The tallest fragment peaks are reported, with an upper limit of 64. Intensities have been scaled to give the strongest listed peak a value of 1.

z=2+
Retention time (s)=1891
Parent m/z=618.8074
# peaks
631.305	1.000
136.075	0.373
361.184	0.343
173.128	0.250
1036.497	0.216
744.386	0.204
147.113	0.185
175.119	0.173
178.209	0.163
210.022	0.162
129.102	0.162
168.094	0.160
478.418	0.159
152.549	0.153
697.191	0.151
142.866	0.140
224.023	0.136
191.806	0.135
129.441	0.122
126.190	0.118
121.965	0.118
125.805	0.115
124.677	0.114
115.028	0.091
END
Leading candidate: ISYELPNEGSK [90%]
Modified residues: none
Calculated mass: 1235.6034 Da
Mass error: -2.5 ppm
Bond coverage: 4 of 10
Protein's organism: Flavobacterium johnsoniae
Precursor neutral mass: 1235.600 Da
Order taken from the database: I1-S2, Y3-E4, P6-S10
What each peak is:
129.102 y1-H2O
136.075 immonium Y
147.113 y1
173.128 a2
631.305 y6
744.386 y7
1036.497 y9

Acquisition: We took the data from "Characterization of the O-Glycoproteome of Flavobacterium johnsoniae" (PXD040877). The origin of the sample is Flavobacterium johnsoniae UW101. Sample details: strain: UW101; extract: SDS-PAGE gel bands, trypsin digest. Enzymatic digestion was performed using trypsin. The instrument was Orbitrap Fusion Lumos.